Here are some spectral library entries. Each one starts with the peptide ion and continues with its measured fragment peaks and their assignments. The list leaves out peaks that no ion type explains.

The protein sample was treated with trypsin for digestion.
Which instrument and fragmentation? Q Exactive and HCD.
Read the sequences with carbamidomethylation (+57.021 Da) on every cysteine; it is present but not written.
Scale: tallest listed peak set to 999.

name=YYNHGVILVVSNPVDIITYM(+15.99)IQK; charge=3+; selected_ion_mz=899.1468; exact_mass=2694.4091
m/z (Th),rel. int.,Annotation
1059.566,999,b9
312.155,909,int(PVD)
960.494,885,b8
847.411,793,b7
1140.600,558,y9
799.404,510,y6
912.484,510,y7
1158.636,428,b10
734.326,377,b6
425.240,353,int(PVDI)
197.129,336,int(PV)
848.489,314,y7-CH4SO
1336.722,310,y11
1360.706,307,b12 iso1
1359.704,293,b12
1076.597,288,y9-CH4SO
535.290,260,y4
1025.572,256,y8
185.165,254,int(VI-CO)
258.145,239,y2-NH3
530.285,238,b9^2
388.255,236,y3
735.406,226,y6-CH4SO
698.356,200,y5
213.160,138,int(VI)
227.176,134,int(IL)
326.244,133,int(VIL)
1342.683,125,b12-NH3
1272.722,124,y11-CH4SO
706.329,124,a6
215.139,116,int(IT)
1227.650,110,b11-H2O
668.861,108,y11^2
229.118,104,int(DI)
299.136,102,a2
525.238,90,int(ITYM(+15.99))
1245.660,82,b11
412.153,79,int(TYM(+15.99))
634.358,79,y5-CH4SO
426.199,79,int(NPVD)
538.324,71,int(PVDII)
201.124,70,int(DI-CO)
480.752,70,b8^2
212.103,67,int(NP)
257.161,67,y2-H2O
//
Confidence: 99%

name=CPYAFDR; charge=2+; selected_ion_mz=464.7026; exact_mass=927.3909
m/z (Th),rel. int.,Annotation
70.066,999,imm. P
133.043,615,a1
175.119,602,y1
136.076,557,imm. Y
508.251,539,y4
671.314,529,y5
120.081,410,imm. F
384.687,259,y6^2
233.128,240,int(PY-CO)
437.213,211,y3
455.697,177,precursor-H2O^2
768.367,140,y6
421.153,125,b3
240.080,116,b2-H2O
230.095,114,a2
273.119,90,y2-NH3
261.123,87,int(PY)
290.146,78,y2
207.113,76,int(YA-CO)
158.092,72,y1-NH3
112.087,69,imm. R-NH3
235.107,61,int(YA)
258.091,54,b2
332.160,46,int(PYA)
420.187,38,y3-NH3
//
Confidence: 99%

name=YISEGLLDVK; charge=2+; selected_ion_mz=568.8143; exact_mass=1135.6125
m/z (Th),rel. int.,Annotation
136.076,999,imm. Y
249.159,808,a2
86.097,547,imm. L/I
860.471,335,y8
246.181,141,y2
277.154,98,b2
147.113,93,y1
361.208,88,y3
644.397,85,y6
274.103,84,int(SEG)
129.102,63,y1-H2O
387.187,56,int(ISEG)
474.292,53,y4
84.081,48,imm. K-NH3
399.223,43,int(GLLD)
130.086,36,y1-NH3
217.082,35,int(SE)
773.437,33,y7
171.112,30,int(GL)
189.087,27,int(SE-CO)
201.123,26,int(IS)
973.556,21,y9
143.118,21,int(GL-CO)
228.170,19,y2-H2O
342.202,16,int(LLD)
229.118,15,int(LD)
364.185,13,b3
587.378,12,y5
284.197,12,int(GLL)
300.154,12,int(EGL)
842.460,11,y8-H2O
187.071,11,int(EG)
173.128,10,int(IS-CO)
//
Confidence: 99%

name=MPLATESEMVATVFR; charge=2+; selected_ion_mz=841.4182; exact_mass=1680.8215
m/z (Th),rel. int.,Annotation
1269.614,999,y11
342.184,959,b3
1340.651,950,y12
1039.523,688,y9
282.181,598,int(PLA)
1168.566,563,y10
183.149,421,int(PL-CO)
1453.735,401,y13
211.144,388,int(PL)
823.449,284,y7
201.105,276,a2
593.340,274,y5
413.221,272,b4
229.100,251,b2
952.491,250,y8
692.408,191,y6
324.173,186,b3-H2O
175.119,167,y1
522.303,139,y4
775.895,129,y14^2
383.228,122,int(PLAT)
1322.637,120,y12-H2O
385.227,113,a4
322.187,111,y2
1550.787,90,y14
496.258,78,b5-H2O
514.268,77,b5
421.255,75,y3
1150.556,74,y10-H2O
120.081,74,imm. F
305.160,69,y2-NH3
767.394,67,y14-H2O^2 iso1
1251.599,65,y11-H2O
512.271,63,int(PLATE)
766.891,54,y14-H2O^2
832.413,50,precursor-H2O^2
625.302,47,b6-H2O
643.311,46,b6
1436.732,46,y13-H2O iso1
859.384,44,b8
1435.722,42,y13-H2O
173.092,42,int(AT)
185.128,38,int(LA)
286.176,34,int(LAT)
990.429,32,b9
268.165,32,int(LAT-H2O)
231.097,31,int(TE)
157.133,28,int(LA-CO)
348.122,28,int(SEM)
//
Confidence: 99%